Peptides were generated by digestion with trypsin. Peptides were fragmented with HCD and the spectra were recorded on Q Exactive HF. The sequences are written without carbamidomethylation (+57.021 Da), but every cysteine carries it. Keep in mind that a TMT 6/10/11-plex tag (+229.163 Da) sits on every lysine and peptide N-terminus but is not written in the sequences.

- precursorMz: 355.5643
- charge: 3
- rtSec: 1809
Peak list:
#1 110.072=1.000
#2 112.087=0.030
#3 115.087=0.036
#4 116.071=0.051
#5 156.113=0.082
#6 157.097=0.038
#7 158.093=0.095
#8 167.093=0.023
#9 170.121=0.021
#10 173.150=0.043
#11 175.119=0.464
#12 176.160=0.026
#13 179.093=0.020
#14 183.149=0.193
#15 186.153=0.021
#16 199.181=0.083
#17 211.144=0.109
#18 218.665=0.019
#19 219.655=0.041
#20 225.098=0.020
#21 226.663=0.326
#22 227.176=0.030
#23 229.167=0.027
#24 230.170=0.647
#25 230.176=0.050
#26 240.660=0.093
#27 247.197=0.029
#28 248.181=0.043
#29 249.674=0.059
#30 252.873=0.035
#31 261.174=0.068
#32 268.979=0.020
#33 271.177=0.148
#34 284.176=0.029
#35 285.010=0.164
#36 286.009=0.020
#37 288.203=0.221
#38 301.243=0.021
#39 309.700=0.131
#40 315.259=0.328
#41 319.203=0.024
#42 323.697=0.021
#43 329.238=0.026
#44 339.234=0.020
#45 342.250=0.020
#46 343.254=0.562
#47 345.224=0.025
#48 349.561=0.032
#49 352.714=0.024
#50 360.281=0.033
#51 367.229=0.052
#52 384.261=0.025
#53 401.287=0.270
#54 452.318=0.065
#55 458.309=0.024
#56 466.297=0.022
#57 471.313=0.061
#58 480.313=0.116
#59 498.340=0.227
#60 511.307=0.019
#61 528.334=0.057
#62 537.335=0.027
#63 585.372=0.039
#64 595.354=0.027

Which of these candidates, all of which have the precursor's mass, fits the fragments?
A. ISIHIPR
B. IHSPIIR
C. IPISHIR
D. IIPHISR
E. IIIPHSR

Final answer: B, IHSPIIR.

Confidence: 0.98
Annotated peaks: H immonium 110.072, R-NH3 immonium 112.087, y(1)-NH3 158.093, y(1) 175.119, int PI-CO 183.149, int II-CO 199.181, int PI 211.144, int HS 225.098, int II 227.176, cleaved tag 230.170, b(2)++ 240.660, y(4)++ 249.674, y(2)-NH3 271.177, b(3)++ 284.176, y(2) 288.203, a(1) 315.259, b(4)-H2O++ 323.697, b(1) 343.254, precursor-H2O+++ 349.561, y(6)-H2O++ 352.714, y(3)-NH3 384.261, y(3) 401.287, a(2) 452.318, b(2) 480.313, y(4) 498.340, y(5) 585.372